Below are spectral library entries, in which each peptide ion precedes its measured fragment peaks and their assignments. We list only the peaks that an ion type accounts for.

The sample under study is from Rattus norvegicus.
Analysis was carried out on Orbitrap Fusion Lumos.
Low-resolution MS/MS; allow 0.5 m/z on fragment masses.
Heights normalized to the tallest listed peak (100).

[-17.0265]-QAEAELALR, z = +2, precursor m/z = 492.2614
155.0	37	a2
158.0	16	y1-NH3
175.0	51	y1
183.0	47	b2
284.1	22	a3
288.2	29	y2
312.1	68	b3
359.1	77	y3
360.2	13	y3 M+1
383.1	28	b4
472.2	100	y4
473.2	21	y4 M+1
601.3	61	y5
602.3	24	y5 M+1
672.3	46	y6
673.3	14	y6 M+1
801.4	10	y7
Probability correct: 99%

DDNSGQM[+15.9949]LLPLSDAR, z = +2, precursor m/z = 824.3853
175.1	9	y1
231.0	6	b2
246.1	40	y2
345.1	5	b3
448.1	5	y4
489.1	4	b5
561.2	5	y5
600.1	5	b6-NH3
658.3	100	y6
659.3	25	y6 M+1
747.1	9	b7-NH3
771.3	19	y7
772.4	9	y7 M+1
884.4	19	y8
885.4	5	y8 M+1
1159.5	5	y10
Probability correct: 99%

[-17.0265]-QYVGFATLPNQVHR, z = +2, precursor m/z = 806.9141
136.1	9	imm. Y
157.0	7	y1-H2O
158.1	7	y1-NH3
175.1	25	y1
295.1	9	y2-NH3
312.2	14	y2
346.1	16	a3
374.1	57	b3
375.1	11	b3 M+1
411.2	10	y3
431.1	68	b4
432.2	13	b4 M+1
550.2	12	a5
578.2	15	b5
653.3	7	y5
733.3	16	b7-NH3 or y6-NH3
750.3	100	b7 or y6
863.4	22	y7 or b8
964.5	37	y8
965.4	17	y8 M+1
1035.5	43	y9
1036.5	18	y9 M+1
1239.6	10	y11
1240.6	7	y11 M+1
Probability correct: 99%